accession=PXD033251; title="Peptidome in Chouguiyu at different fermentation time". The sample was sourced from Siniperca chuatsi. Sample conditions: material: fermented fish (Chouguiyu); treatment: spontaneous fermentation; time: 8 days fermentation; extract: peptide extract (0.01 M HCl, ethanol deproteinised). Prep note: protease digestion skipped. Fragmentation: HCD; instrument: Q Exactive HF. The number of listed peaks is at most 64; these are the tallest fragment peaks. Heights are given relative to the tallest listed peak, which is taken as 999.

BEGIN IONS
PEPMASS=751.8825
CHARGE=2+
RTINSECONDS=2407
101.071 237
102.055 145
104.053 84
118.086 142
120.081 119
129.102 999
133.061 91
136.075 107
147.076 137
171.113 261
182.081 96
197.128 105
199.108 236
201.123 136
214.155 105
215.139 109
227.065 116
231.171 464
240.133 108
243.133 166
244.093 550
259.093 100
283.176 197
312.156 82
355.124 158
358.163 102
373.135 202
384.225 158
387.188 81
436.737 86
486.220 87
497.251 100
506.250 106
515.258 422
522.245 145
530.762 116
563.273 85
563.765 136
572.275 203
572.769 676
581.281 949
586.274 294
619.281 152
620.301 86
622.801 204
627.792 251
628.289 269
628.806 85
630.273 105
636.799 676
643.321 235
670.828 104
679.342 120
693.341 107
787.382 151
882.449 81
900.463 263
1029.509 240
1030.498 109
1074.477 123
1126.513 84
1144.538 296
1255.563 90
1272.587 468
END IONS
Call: TPGKMQGSLEDQIV (99%)
Modifications: none
Calculated mass: 1501.7446 Da
Backbone bonds with an ion: 9 of 13
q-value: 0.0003
Fragment annotation: 572.769 (b11 2+); 636.799 (b12 2+); 244.093 (int(DQ)); 1272.587 (b12); 231.171 (y2); 1144.538 (b11); 586.274 (y5-NH3); 628.289 (b12-NH3 2+); 900.463 (b9); 171.113 (a2); 627.792 (b12-H2O 2+); 1029.509 (b10); 101.071 (imm(Q)); 199.108 (b2); 643.321 (b6); 373.135 (int(EDQ)); 283.176 (int(PGK)); 243.133 (int(LE)); 355.124 (int(EDQ-H2O)); 384.225 (b4); 787.382 (b8); 102.055 (imm(E)); 118.086 (y1); 201.123 (int(SL)); 563.765 (b11-H2O 2+); 215.139 (int(LE-CO)); 693.341 (b13 2+); 506.250 (b10-H2O 2+); 358.163 (int(LED)); 497.251 (b5-H2O); 1255.563 (b12-NH3); 486.220 (int(LEDQ)); 104.053 (imm(M)); 1126.513 (b11-H2O); 882.449 (b9-H2O); 387.188 (int(GSLE))